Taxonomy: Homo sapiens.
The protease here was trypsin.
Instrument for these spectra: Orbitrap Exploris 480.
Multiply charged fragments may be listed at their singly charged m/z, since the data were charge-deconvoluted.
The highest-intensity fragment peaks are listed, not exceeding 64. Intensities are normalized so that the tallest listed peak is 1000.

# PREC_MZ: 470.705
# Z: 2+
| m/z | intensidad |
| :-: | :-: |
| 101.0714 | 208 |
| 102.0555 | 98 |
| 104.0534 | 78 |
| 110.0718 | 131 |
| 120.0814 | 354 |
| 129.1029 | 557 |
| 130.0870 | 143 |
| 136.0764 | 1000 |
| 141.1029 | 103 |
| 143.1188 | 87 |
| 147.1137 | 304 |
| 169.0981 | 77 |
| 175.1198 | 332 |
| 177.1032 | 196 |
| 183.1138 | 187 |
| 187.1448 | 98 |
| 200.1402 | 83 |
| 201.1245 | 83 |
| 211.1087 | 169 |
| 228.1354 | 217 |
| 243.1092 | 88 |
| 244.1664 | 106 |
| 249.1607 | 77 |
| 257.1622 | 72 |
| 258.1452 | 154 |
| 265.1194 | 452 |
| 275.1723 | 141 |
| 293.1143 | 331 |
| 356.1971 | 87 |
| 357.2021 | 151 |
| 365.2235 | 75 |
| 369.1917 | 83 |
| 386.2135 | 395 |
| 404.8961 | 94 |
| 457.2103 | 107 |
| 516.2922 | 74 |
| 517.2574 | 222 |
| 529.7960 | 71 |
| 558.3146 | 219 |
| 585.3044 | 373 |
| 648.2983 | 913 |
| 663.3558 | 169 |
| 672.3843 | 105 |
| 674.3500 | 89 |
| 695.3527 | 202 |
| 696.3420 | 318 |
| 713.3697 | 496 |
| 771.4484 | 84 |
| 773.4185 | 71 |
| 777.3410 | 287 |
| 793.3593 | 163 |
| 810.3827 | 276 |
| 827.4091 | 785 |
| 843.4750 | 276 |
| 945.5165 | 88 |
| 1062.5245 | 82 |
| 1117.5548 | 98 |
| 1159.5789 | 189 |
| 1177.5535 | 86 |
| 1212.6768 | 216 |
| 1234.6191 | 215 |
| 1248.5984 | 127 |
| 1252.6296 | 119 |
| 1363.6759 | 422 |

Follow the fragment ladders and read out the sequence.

The neutral mass calculated from the precursor m/z 470.705 and charge 2+ is 939.395 Da.

y series, C-terminal end first, starting from the mass of water plus a proton (19.018):
y1 175.1198: +156.1020 = R
y3 386.2135: +211.0937 = a gap that may be N + P (this step gives no order)
y4 517.2574: +131.0439 = M
y5 648.2983: +131.0409 = M
y6 777.3410: +129.0427 = E
End of the y ladder to MH+: 163.06 = Y

Together the steps give YEMM[gap 211.0937]R, with each open stretch written as its mass.

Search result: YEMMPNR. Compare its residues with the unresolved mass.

PN accounts for the 211.0937 gap (calc. 211.096).
Calculated mass 939.394 Da; observed 939.395 Da.

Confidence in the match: 0.99
Identified fragments:
175.1198,y1
386.2135,y3
517.2574,y4
648.2983,y5
777.3410,y6
293.1143,b2
369.1917,y3-NH3
265.1194,a2
102.0555,imm. E
104.0534,imm. M
136.0764,imm. Y